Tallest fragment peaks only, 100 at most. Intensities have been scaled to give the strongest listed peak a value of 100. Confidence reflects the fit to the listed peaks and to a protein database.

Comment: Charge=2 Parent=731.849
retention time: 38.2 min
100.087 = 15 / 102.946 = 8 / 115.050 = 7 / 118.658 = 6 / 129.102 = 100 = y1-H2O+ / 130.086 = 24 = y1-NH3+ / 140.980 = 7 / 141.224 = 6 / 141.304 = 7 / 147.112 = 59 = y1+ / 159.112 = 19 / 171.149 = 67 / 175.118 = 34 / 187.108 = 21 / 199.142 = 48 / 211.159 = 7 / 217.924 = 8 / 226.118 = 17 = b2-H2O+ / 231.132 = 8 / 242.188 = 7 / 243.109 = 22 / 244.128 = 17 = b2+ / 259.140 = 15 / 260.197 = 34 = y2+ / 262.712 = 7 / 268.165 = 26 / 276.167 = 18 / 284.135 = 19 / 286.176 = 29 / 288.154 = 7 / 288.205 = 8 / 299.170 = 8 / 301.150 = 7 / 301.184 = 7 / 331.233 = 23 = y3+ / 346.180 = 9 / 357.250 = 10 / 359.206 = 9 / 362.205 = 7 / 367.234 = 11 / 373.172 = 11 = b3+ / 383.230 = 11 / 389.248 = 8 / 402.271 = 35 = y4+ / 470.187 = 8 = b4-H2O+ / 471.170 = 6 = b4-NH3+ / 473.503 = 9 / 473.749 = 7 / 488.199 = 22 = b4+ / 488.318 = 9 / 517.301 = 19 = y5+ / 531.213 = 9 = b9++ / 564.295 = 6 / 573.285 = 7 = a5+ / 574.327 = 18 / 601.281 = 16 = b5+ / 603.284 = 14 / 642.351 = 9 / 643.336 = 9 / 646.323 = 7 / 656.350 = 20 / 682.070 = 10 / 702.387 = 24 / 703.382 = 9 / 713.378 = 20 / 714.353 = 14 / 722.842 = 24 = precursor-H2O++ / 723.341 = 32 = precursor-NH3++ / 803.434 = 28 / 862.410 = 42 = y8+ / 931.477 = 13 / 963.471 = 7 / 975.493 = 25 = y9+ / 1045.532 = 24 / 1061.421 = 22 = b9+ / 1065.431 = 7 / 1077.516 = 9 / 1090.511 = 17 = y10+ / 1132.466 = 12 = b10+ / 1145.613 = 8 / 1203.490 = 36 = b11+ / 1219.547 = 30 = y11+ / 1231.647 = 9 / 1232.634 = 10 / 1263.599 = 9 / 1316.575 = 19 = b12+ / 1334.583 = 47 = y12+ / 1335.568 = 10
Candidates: {"KDEDLSEEDAALK": "99%"}
PTMs: none; Elemental formula: C60H99N15O27; Calculated monoisotopic mass: 1461.6835 Da; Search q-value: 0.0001; Neutral mass: 1461.683 Da

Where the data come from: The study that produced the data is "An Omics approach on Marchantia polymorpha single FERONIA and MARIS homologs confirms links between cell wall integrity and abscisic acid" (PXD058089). This sample is of Marchantia polymorpha origin. Sample conditions: run type: fraction series; material: thallus with rhizoids; pooled conditions: Tak-1, Tak-2, Mpfer-1, Mpmri-1; extract: strong cation exchange fractionation; fraction: SCX fraction 5. Proteins were proteolysed with trypsin. These are HCD spectra acquired on Q Exactive Plus.